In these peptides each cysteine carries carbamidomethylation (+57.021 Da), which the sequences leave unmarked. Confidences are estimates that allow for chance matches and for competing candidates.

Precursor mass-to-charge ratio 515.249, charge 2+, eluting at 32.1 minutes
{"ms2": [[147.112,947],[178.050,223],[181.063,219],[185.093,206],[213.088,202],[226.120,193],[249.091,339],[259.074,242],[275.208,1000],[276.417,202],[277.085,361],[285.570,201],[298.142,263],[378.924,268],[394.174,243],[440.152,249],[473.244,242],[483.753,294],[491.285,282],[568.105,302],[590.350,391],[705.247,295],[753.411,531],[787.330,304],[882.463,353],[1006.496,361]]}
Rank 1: M(ox)EYVTDKK
Probability correct: 99%
Modified residues: oxidation on M1; Elemental formula: C44H72N10O16S; Calculated monoisotopic mass: 1028.4848 Da; Share of listed intensity explained: 56%; Cleavages seen: 6 of 7; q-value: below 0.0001; Observed mass: 1028.483 Da
Ions assigned:
147.11 y1
213.09 b2-CH4SO
249.09 a2
259.07 b2-H2O
275.21 y2
277.09 b2
440.15 b3
491.29 y4
590.35 y5
753.41 y6
882.46 y7

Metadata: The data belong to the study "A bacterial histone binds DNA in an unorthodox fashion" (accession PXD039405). Sample details: organism: Bdellovibrio bacteriovorus; material: cells; extract: whole cell extract; method: Q Exactive, HCD, 120 min gradient. Enzymatic digestion was performed using trypsin. Fragmentation was carried out by HCD.